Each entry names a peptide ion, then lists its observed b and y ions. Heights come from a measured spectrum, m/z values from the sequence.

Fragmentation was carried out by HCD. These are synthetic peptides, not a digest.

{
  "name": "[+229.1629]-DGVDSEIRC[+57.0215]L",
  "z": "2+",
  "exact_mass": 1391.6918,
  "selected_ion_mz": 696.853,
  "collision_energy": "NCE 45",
  "Mz": [132.1019, 292.1326, 345.1971, 402.2186, 448.2337, 501.2870, 561.3177, 616.3140, 690.3604, 703.3460, 777.3923, 832.3886, 945.4727, 1048.5092],
  "intensity": [30, 170, 999, 70, 210, 80, 250, 230, 20, 100, 190, 140, 20, 120],
  "ion": ["y1", "y2", "b1", "b2", "y3", "b3", "y4", "b4", "y5", "b5", "y6", "b6", "b7", "y9"]
}

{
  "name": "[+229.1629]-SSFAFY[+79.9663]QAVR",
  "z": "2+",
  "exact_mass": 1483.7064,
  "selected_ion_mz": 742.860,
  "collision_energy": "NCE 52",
  "Mz": [175.1190, 274.1874, 317.2022, 345.2245, 404.2343, 432.1942, 473.2831, 551.3027, 622.3398, 716.3127, 769.4082, 863.3811],
  "intensity": [999, 160, 400, 120, 539, 20, 40, 689, 799, 20, 220, 10],
  "ion": ["y1", "y2", "b1", "y3", "b2", "y6^2", "y4", "b3", "b4", "y5", "b5", "y6"]
}

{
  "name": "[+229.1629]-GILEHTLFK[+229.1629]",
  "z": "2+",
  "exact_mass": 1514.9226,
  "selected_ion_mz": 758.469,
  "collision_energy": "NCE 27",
  "Mz": [376.2757, 400.2757, 513.3598, 523.3442, 636.4282, 642.4024, 737.4759, 779.4613, 874.5348, 880.5090, 993.5930, 1003.5774, 1116.6615, 1140.6615],
  "intensity": [789, 559, 470, 609, 400, 999, 639, 470, 719, 290, 260, 400, 310, 200],
  "ion": ["y1", "b2", "b3", "y2", "y3", "b4", "y4", "b5", "y5", "b6", "b7", "y6", "y7", "b8"]
}

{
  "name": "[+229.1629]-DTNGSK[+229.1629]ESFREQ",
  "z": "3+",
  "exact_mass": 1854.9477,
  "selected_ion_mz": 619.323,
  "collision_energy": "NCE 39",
  "Mz": [147.0764, 276.1190, 345.1971, 432.2201, 446.2448, 531.3032, 560.2878, 579.2885, 595.8245, 617.3092, 620.3302, 639.3405, 648.8409, 666.3206, 704.3412, 705.8624, 712.8748, 756.3862, 795.3632],
  "intensity": [470, 70, 999, 150, 200, 450, 240, 140, 649, 280, 90, 599, 110, 450, 190, 120, 350, 559, 170],
  "ion": ["y1", "y2", "b1", "y3", "b2", "b6^2", "b3", "y4", "b7^2", "b4", "y8^2", "b8^2", "y9^2", "y5", "b5", "y10^2", "b9^2", "y11^2", "y6"]
}

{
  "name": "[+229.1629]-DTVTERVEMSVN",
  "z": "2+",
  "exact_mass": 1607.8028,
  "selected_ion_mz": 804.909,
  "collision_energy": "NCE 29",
  "Mz": [133.0608, 232.1292, 319.1612, 345.1971, 446.2448, 450.2017, 466.2560, 515.7902, 545.3132, 580.3115, 645.8317, 646.3609, 689.3477, 738.8819, 775.4035, 834.4138, 931.5046, 963.4564, 1064.5040, 1159.6156, 1163.5725, 1264.6201, 1290.6561, 1377.6881],
  "intensity": [280, 130, 40, 889, 190, 30, 290, 80, 310, 719, 260, 240, 999, 989, 220, 120, 20, 40, 90, 40, 80, 240, 30, 60],
  "ion": ["y1", "y2", "y3", "b1", "b2", "y4", "b6^2", "b7^2", "b3", "b8^2", "b9^2", "b4", "b10^2", "b11^2", "b5", "y7", "b6", "y8", "y9", "b8", "y10", "y11", "b9", "b10"]
}

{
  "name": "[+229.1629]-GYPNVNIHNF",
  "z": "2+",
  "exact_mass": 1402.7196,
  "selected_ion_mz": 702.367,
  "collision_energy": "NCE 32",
  "Mz": [166.0863, 280.1292, 287.1917, 417.1881, 429.2169, 450.2550, 530.2722, 547.3077, 562.8062, 619.8276, 644.3151, 661.3507, 760.4191, 857.4265, 874.4620, 954.4792, 987.5461, 1124.6050],
  "intensity": [20, 50, 30, 240, 30, 240, 20, 10, 180, 150, 20, 350, 230, 20, 999, 20, 629, 20],
  "ion": ["y1", "y2", "b1", "y3", "y7^2", "b2", "y4", "b3", "b8^2", "b9^2", "y5", "b4", "b5", "y7", "b6", "y8", "b7", "b8"]
}

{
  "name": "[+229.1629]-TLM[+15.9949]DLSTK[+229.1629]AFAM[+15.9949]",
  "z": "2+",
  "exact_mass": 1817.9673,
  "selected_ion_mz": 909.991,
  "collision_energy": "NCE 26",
  "Mz": [331.2179, 444.3019, 682.8966, 706.3643, 718.4152, 791.9494, 819.4484, 827.4680, 1000.5335, 1113.6176],
  "intensity": [77, 77, 154, 307, 307, 615, 77, 999, 154, 307],
  "ion": ["b1", "b2", "b8^2", "b4", "b9^2", "b10^2", "b5", "b11^2", "y7", "y8"]
}

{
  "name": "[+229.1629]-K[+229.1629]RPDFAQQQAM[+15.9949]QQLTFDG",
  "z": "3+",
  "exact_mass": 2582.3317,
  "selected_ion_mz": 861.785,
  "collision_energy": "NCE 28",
  "Mz": [191.0663, 338.1347, 372.2682, 439.1823, 478.3081, 551.8423, 552.2664, 587.3608, 651.3901, 680.3250, 715.4194, 779.4487, 808.3835, 814.9673, 888.4850, 952.5143, 955.6089, 1016.5436, 1073.0856, 1123.6094],
  "intensity": [128, 361, 43, 234, 383, 64, 106, 106, 234, 43, 383, 744, 43, 765, 829, 617, 64, 999, 765, 298],
  "ion": ["y2", "y3", "b2^2", "y4", "b4^2", "b5^2", "y5", "b6^2", "b7^2", "y6", "b8^2", "b9^2", "y7", "b10^2", "b11^2", "b12^2", "b4", "b13^2", "b14^2", "b15^2"]
}

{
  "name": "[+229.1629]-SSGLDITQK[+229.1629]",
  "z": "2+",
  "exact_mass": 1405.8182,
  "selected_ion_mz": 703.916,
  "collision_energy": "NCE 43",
  "Mz": [317.2022, 376.2757, 404.2343, 461.2557, 504.3343, 574.3398, 605.3820, 689.3668, 718.4661, 802.4508, 833.4930, 903.4985, 946.5771, 1003.5985, 1031.5570, 1090.6306],
  "intensity": [250, 360, 150, 220, 200, 120, 290, 999, 220, 150, 80, 90, 10, 50, 50, 50],
  "ion": ["b1", "y1", "b2", "b3", "y2", "b4", "y3", "b5", "y4", "b6", "y5", "b7", "y6", "y7", "b8", "y8"]
}

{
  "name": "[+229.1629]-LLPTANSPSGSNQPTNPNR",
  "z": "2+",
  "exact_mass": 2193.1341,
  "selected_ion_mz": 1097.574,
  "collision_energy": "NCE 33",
  "Mz": [175.1190, 343.2543, 386.2146, 456.3383, 500.2576, 553.3911, 634.8026, 654.4388, 698.3580, 725.4759, 826.4166, 839.5188, 869.9088, 940.4595, 1027.4916, 1084.5131, 1110.6356, 1171.5450, 1268.5978, 1355.6299, 1368.7321, 1469.6727, 1496.7906, 1540.7098, 1641.7576, 1738.8103, 1808.9340, 1851.8944],
  "intensity": [60, 819, 130, 999, 40, 20, 10, 80, 160, 70, 30, 90, 60, 30, 20, 30, 10, 10, 120, 50, 10, 50, 30, 30, 10, 190, 10, 20],
  "ion": ["y1", "b1", "y3", "b2", "y4", "b3", "y12^2", "b4", "y6", "b5", "y7", "b6", "y17^2", "y8", "y9", "y10", "b9", "y11", "y12", "y13", "b12", "y14", "b13", "y15", "y16", "y17", "b16", "y18"]
}

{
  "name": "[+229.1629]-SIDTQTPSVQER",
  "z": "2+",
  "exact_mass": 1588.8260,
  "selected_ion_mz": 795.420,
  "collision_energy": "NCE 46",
  "Mz": [175.1190, 304.1616, 317.2022, 430.2863, 432.2201, 531.2885, 545.3132, 637.3228, 646.3609, 715.3734, 774.4195, 816.4210, 875.4672, 944.4796, 1045.5272, 1059.5520, 1160.5542],
  "intensity": [819, 110, 759, 250, 100, 70, 999, 10, 290, 260, 370, 60, 150, 40, 240, 30, 50],
  "ion": ["y1", "y2", "b1", "b2", "y3", "y4", "b3", "y11^2", "b4", "y6", "b5", "y7", "b6", "y8", "y9", "b8", "y10"]
}

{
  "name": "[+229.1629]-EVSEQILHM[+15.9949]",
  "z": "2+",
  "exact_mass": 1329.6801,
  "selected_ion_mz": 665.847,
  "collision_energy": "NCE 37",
  "Mz": [166.0532, 303.1122, 359.2128, 416.1962, 458.2812, 545.3132, 583.3243, 674.3558, 802.4144, 915.4985, 1028.5825],
  "intensity": [30, 170, 60, 30, 90, 90, 10, 280, 999, 509, 260],
  "ion": ["y1", "y2", "b1", "y3", "b2", "b3", "b8^2", "b4", "b5", "b6", "b7"]
}

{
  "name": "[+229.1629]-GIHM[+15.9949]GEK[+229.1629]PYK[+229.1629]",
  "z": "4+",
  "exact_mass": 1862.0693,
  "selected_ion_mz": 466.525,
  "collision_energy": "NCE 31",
  "Mz": [269.1710, 270.1732, 287.1917, 318.6996, 342.6887, 371.1994, 376.2757, 400.2757, 409.9022, 435.7207, 488.6075, 497.3285, 537.3347, 539.3391, 561.8498, 590.3605, 614.3496, 636.3918, 663.8782],
  "intensity": [646, 20, 78, 157, 176, 78, 392, 588, 255, 137, 39, 313, 372, 118, 137, 999, 59, 607, 235],
  "ion": ["b3^2", "y2^2", "b1", "y3^2", "b4^2", "b5^2", "y1", "b2", "b7^3", "b6^2", "y8^3", "y4^2", "b3", "y2", "y5^2", "y6^2", "b7^2", "y3", "y7^2"]
}

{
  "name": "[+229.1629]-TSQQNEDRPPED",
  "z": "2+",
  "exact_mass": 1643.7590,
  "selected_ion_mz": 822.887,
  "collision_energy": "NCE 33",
  "Mz": [331.2179, 360.1401, 418.2499, 457.1929, 546.3085, 594.7939, 613.2940, 643.3203, 674.3671, 728.3210, 756.3680, 788.4100, 917.4526, 971.4065, 1032.4795, 1099.4651, 1188.5807, 1227.5237, 1314.5557],
  "intensity": [240, 90, 90, 999, 150, 689, 829, 90, 170, 270, 649, 90, 250, 90, 599, 80, 120, 90, 210],
  "ion": ["b1", "y3", "b2", "y4", "b3", "b8^2", "y5", "b9^2", "b4", "y6", "b11^2", "b5", "b6", "y8", "b7", "y9", "b8", "y10", "y11"]
}